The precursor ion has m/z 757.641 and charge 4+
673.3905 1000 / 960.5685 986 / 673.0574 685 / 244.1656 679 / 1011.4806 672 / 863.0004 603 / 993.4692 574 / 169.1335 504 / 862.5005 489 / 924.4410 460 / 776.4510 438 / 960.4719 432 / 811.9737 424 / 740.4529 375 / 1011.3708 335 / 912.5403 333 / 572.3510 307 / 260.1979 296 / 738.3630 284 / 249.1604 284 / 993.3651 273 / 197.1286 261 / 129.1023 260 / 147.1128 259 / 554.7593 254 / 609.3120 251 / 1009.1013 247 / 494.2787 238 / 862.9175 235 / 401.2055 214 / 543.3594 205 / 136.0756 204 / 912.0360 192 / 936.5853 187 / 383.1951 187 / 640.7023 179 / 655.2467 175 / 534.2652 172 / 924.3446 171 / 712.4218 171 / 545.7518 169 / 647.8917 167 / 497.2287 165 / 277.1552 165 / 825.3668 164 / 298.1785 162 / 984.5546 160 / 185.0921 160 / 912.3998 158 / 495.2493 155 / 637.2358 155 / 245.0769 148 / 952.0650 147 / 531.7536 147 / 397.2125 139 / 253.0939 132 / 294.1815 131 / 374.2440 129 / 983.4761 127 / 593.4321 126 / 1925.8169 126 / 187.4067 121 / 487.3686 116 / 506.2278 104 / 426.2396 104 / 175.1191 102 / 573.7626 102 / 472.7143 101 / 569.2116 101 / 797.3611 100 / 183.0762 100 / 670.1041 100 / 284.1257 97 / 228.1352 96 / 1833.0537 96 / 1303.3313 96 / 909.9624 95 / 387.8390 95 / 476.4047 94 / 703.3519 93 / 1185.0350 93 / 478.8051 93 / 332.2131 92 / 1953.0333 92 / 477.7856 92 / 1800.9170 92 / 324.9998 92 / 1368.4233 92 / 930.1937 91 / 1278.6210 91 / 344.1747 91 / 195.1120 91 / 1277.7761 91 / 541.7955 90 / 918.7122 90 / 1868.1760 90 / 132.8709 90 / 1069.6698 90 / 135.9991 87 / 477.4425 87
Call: VSAVHDEGESPPVTAQETTRPVPAPTNLK (high, 90%)
Modifications: none | Molecular formula: C130H211N37O46 | Intensity explained: 27% | Backbone bonds with an ion: 14 of 28 | From protein: Collagen alpha-1(XII) chain (COL12A1, Q99715) | Protein positions: 1634-1662 | Precursor neutral mass: 3026.535 Da | Residues whose order the peaks leave open: V1-H5, G8-S10, P12-T14, T18-V22, P23-A24, P25-T26
Identified fragments:
- 673.3905: y19^3 13C
- 673.0574: y19^3
- 776.4510: y14^2
- 740.4529: y7
- 572.3510: y5
- 260.1979: y2
- 738.3630: b7
- 129.1023: y1-H2O
- 147.1128: y1
- 554.7593: b11^2
- 609.3120: b6
- 494.2787: b5
- 640.7023: y18^3
- 712.4218: y13^2
- 545.7518: b11-H2O^2
- 647.8917: y12^2
- 497.2287: b10-H2O^2
- 374.2440: y3
- 506.2278: b10^2
- 703.3519: b14^2

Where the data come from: The sample was obtained from Homo sapiens. Sample conditions: clinical group: histologically normal; time: adult; material: adrenal gland; extract: SDS-PAGE gel protein fractionation; method: gel fractionation, LTQ Orbitrap Elite; fraction: 02. Fragmentation method: HCD.